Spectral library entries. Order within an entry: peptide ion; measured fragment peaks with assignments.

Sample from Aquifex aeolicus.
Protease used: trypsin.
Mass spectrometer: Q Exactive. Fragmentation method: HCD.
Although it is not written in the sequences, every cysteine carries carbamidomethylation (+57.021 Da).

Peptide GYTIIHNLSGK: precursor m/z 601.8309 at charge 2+
186.124 8 y2-18
187.145 20 int. TI-28
193.097 96 a2
199.108 9
204.135 31 y2
215.139 14 int. TI
221.092 43 b2
223.156 17 int. IH-28
227.103 12
251.150 10 int. IH
252.109 12 int. HN
291.166 24 y3
304.129 40 b3-18
307.060 12
319.162 9
322.140 75 b3
328.181 16 y6^2
335.057 8
365.193 15 int. IHN
384.721 13 y7^2
389.219 17
404.251 11 y4
417.214 25 b4-18
435.224 13 b4
441.264 17 y8^2
478.278 9 int. IIHN
482.779 9 y9-18^2
491.788 42 y9^2
518.294 41 y5
570.328 10
592.823 12 prec-18^2
637.345 8 y6-18
655.353 91 y6
675.333 11
768.438 100 y7
788.421 11
867.441 13
881.522 43 y8
982.570 43 y9
1089.502 22
P(correct): 0.99